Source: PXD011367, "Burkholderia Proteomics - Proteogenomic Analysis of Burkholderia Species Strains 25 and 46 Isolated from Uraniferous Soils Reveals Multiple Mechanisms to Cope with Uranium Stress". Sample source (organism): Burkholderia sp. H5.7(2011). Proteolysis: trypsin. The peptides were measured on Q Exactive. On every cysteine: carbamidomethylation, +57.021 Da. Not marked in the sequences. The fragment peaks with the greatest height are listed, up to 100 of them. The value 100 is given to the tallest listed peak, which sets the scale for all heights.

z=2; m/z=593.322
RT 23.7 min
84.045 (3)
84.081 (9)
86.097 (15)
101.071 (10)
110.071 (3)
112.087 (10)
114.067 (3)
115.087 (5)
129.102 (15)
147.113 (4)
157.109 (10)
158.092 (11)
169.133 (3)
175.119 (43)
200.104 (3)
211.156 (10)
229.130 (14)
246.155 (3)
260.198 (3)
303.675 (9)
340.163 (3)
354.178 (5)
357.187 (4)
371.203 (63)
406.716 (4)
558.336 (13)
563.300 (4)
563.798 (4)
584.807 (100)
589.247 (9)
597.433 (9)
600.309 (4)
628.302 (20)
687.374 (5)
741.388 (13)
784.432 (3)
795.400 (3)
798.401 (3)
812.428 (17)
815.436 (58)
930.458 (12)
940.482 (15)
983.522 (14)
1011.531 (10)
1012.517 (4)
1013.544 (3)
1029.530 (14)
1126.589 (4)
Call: RVDQELAQAR (prob. 99%)
Molecular formula: C48H84N18O17; Share of listed intensity explained: 78%; Bond coverage: 9 of 9; Precursor neutral mass: 1184.629 Da; Residues the ladder does not order: none
Identified fragments: imm. E-18 = 84.045, imm. L/I = 86.097, imm. Q = 101.071, imm. R-17 = 112.087, y1-18 = 157.109, y1-17 = 158.092, y1 = 175.119, int. AQ = 200.104, y2-17 = 229.130, y2 = 246.155, b3-17 = 354.178, y3-17 = 357.187, b3 = 371.203, b7(2+) = 406.716, y5 = 558.336, parent-17(2+) = 584.807, a5 = 600.309, b5 = 628.302, y6 = 687.374, b6 = 741.388, a7 = 784.432, b7-17 = 795.400, b7 = 812.428, y7 = 815.436, y8 = 930.458, b8 = 940.482, y9 = 1029.530